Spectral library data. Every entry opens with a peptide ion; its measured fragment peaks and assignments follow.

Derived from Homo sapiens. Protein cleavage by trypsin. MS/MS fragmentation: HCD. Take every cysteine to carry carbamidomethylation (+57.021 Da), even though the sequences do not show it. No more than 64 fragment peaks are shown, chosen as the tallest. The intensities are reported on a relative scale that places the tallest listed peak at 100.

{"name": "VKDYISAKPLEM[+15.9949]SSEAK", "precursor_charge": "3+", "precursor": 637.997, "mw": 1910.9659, "data": [[110.072, 6], [125.908, 2], [125.921, 2], [125.980, 2], [125.987, 2], [125.999, 2], [129.102, 100, "y1-H2O"], [130.086, 4, "y1-NH3"], [133.127, 3], [136.076, 6, "immonium Y"], [137.116, 2], [147.113, 6, "y1"], [183.113, 2], [183.149, 6], [185.164, 2], [187.144, 6], [197.952, 4], [200.139, 6, "y2-H2O"], [201.123, 2, "y2-NH3"], [211.144, 3, "b2-NH3"], [218.150, 10, "y2"], [223.155, 2], [226.118, 3], [228.170, 6, "b2"], [244.129, 3], [249.159, 3], [251.102, 9], [251.150, 2], [272.123, 5], [279.097, 12], [287.170, 3, "SAK internal"], [340.186, 3, "PLE internal"], [343.197, 5, "b3"], [392.181, 4, "DYI internal"], [419.155, 2], [435.188, 3], [461.204, 3], [479.214, 2, "DYIS internal"], [504.239, 5, "y9²⁺"], [521.254, 2, "y5"], [532.239, 2], [568.285, 2, "y10²⁺"], [584.775, 2], [604.293, 3, "y6-CH4SO"], [604.971, 2, "y16³⁺"], [647.321, 2, "y12²⁺"], [668.290, 2, "y6"], [703.863, 2, "y13²⁺"], [733.335, 3, "y7-CH4SO"], [753.395, 2, "y14-CH4SO²⁺"], [785.390, 2, "y14²⁺"], [797.327, 2, "y7"], [810.910, 5, "y15-CH4SO²⁺"], [842.908, 5, "y15²⁺"], [846.418, 2, "y8-CH4SO"], [910.413, 2, "y8"], [925.462, 2], [943.472, 21, "y9-CH4SO"], [989.459, 2, "y9-H2O"], [1007.470, 18, "y9"], [1071.571, 2, "y10-CH4SO"], [1135.562, 2, "y10"], [1229.639, 3, "y12-CH4SO"], [1293.633, 2, "y12"]]}
Est. probability: 0.99